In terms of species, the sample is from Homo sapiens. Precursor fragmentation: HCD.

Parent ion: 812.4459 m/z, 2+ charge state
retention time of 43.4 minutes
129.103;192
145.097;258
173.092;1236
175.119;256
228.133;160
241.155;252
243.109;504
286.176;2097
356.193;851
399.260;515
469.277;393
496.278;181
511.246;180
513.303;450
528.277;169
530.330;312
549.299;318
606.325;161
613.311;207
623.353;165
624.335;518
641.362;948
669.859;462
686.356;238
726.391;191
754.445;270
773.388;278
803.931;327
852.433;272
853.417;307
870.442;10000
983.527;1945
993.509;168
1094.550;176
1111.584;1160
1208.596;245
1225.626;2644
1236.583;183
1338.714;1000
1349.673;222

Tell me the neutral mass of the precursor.
Using (m/z − 1.00728) × 2, the mass is 1622.877 Da.

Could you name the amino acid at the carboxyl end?
R, arginine.

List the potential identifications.
1. TAILNQIPSHSSSIR	0.99

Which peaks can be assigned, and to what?
a2 at 145.097, b2 at 173.092, y1 at 175.119, int. LN at 228.133, int. NQ at 243.109, b3 at 286.176, int. LNQ at 356.193, b4 at 399.260, int. ILNQ at 469.277, b5-NH3 at 496.278, b5 at 513.303, y5 at 549.299, y11²⁺ at 613.311, b6-H2O at 623.353, b6-NH3 at 624.335, b6 at 641.362, y12²⁺ at 669.859, y6 at 686.356, b7 at 754.445, y7 at 773.388, prec-NH3²⁺ at 803.931, y8-H2O at 852.433, y8-NH3 at 853.417, y8 at 870.442, y9 at 983.527, y10-NH3 at 1094.550, y10 at 1111.584, y11-NH3 at 1208.596, y11 at 1225.626, y12 at 1338.714

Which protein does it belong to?
Collagen alpha-1(XIV) chain (COL14A1, Q05707), residues 1636 to 1650.

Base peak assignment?
m/z 870.442 is labelled y8, which refers to the last 8 residues (PSHSSSIR), charge 1+.

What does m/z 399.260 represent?
The ion b4 accounts for m/z 399.260: the first 4 residues (TAIL), charge 1+.